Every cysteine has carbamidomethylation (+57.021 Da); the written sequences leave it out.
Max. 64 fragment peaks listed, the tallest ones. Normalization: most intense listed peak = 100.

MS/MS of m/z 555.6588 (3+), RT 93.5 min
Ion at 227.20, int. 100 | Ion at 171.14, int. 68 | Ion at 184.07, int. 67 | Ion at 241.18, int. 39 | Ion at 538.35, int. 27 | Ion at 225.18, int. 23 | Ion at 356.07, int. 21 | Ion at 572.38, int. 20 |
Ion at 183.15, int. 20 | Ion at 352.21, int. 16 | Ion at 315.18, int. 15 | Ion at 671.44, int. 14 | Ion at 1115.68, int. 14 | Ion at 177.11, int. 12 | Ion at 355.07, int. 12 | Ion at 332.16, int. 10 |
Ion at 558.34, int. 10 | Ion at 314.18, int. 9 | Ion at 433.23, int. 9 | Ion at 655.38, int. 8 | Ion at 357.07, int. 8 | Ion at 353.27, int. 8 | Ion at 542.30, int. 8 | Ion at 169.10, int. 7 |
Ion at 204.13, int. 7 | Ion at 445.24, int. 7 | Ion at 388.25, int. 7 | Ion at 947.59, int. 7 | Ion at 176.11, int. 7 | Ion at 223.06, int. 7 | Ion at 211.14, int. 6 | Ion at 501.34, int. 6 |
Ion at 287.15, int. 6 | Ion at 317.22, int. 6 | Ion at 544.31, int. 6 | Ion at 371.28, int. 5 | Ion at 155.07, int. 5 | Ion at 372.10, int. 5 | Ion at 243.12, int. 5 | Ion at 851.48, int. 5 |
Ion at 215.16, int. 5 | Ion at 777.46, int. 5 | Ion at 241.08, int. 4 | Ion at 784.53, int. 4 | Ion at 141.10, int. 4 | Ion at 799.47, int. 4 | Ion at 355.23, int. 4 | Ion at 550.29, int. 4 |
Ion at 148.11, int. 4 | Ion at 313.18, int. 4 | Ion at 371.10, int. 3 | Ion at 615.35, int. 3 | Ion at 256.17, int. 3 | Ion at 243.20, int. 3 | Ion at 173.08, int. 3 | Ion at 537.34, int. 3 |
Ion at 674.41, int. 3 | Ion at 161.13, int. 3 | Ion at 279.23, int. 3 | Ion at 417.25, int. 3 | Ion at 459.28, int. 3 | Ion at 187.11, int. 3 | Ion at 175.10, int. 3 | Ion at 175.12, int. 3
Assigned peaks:
y2 +GK 204.13
y3 +I 317.22
y4 +A 388.25
y5 +I 501.34
y6 +A 572.38
y7 +V 671.44
y8 +L 784.53
y9 +Y 947.59
y11 +PA 1115.68
y11^2+ 558.34
y15^2+ 777.46
b2 +(pyro)-QE 241.08
b5 +VPI 550.29
y2-NH3 187.11
Top hit: (pyro)-QEVPIPAYLVAIAIGK 99%
Formula: C80H129N17O21 | Error: -0.2 ppm | Explained intensity: 15% | Cleavages seen: 11 of 15 | Measured neutral mass: 1663.955 Da

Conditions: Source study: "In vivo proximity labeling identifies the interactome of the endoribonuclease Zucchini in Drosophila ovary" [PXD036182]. Species sampled: Drosophila melanogaster. Experimental condition: material: ovary; genotype: transgenic Zucchini-TurboID; treatment: bait: Zucchini-TurboID; extract: streptavidin-enriched biotinylated peptides. Protease: trypsin. Setup: Orbitrap Eclipse, HCD.